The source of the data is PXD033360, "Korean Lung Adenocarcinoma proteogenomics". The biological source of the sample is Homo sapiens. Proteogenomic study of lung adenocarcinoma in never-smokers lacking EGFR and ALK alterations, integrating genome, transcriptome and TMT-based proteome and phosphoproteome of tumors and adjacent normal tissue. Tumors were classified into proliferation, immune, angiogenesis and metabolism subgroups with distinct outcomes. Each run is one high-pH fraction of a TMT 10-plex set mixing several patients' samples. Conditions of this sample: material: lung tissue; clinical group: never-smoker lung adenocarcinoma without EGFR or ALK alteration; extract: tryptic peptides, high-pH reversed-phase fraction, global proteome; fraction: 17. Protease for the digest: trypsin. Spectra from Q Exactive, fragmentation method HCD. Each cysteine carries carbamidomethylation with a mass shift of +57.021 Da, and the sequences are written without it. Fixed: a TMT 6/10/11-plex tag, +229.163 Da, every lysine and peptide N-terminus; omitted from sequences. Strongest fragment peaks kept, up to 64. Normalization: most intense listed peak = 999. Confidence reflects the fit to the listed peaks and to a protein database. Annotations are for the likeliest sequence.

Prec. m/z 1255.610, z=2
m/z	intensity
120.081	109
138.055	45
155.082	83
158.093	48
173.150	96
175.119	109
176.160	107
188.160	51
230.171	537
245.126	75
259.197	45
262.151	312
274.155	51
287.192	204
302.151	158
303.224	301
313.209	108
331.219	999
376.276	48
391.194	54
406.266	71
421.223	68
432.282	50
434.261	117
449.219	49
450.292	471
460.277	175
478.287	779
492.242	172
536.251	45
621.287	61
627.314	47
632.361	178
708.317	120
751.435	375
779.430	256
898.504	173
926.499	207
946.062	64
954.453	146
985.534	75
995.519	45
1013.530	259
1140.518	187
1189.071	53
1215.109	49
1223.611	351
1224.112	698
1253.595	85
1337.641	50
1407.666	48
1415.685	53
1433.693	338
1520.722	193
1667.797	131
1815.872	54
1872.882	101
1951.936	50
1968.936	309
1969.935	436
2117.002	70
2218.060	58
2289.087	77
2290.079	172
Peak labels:
  331.219 b1
  478.287 b2
  1224.112 precursor-CH4SO(2+) iso1
  230.171 cleaved tag
  450.292 a2
  1969.935 y18-CH4SO iso1
  751.435 a5
  1223.611 precursor-CH4SO(2+)
  1433.693 y13-CH4SO
  262.151 y2
  1968.936 y18-CH4SO
  303.224 a1
  1013.530 b7
  779.430 b5
  926.499 b6
  1520.722 y14-CH4SO
  1140.518 y10
  632.361 b4
  460.277 b2-H2O
  898.504 a6
  492.242 y4
  302.151 int(FPG)
  954.453 y8
  1667.797 y15-CH4SO
  708.317 y6
  120.081 immonium F
  175.119 y1
  1253.595 y11
  155.082 int(PG)
  245.126 y2-NH3
  985.534 a7
  621.287 y5
  391.194 y3
  449.219 int(FPGF)
  158.093 y1-NH3
  995.519 b7-H2O
  536.251 int(PGFFS)
Rank 1: TFPGFFSPM[+15.9949]LGEFVSETESR
ID confidence: 99%
Formula: C112[13C]4H169N24[15N]O35S; Calculated mass: 2509.2038 Da; Source protein: Fibrinogen alpha chain (FGA, P02671); Residues: 528-547; Taxon: Homo sapiens; Measured neutral mass: 2509.205 Da